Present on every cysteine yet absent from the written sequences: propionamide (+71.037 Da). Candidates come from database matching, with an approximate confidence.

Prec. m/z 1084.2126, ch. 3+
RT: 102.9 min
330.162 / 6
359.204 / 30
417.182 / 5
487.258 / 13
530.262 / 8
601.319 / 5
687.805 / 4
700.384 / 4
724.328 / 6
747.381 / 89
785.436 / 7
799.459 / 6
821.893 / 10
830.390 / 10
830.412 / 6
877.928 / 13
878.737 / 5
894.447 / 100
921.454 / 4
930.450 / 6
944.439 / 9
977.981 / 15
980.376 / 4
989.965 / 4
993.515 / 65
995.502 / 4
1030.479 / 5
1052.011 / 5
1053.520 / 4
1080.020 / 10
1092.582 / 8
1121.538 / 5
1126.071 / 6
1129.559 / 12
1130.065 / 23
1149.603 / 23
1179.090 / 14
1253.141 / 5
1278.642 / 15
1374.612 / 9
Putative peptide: CELIN[Deamidated]GIEDESVALTLSLEGVVFPYQPSR (0.85)
Molecular formula: C144H228N34O49S
Theoretical neutral mass: 3249.6115 Da
Mass error: +1.4 ppm
Intensity explained: 64%
Bonds covered: 12 of 28
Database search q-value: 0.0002
Source protein: Hyaluronan and proteoglycan link protein 2 (HAPLN2, Q9GZV7)
Protein positions: 128-156
Taxon: Homo sapiens
Residues whose order the peaks leave open: C1-L3, N5-E8, D9-V12, A13-L18, P24-Y25, P27-R29
Assignments: y3 = 359.204, b3 = 417.182, y4 = 487.258, b4 = 530.262, y6 = 747.381, y7 = 894.447, b8 = 944.439, y8 = 993.515, y9 = 1092.582, y10 = 1149.603, y11 = 1278.642, b12 = 1374.612

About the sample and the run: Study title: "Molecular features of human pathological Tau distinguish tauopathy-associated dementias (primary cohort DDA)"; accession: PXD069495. Species: Homo sapiens. Protein digestion was performed with trypsin. Which instrument? timsTOF Pro.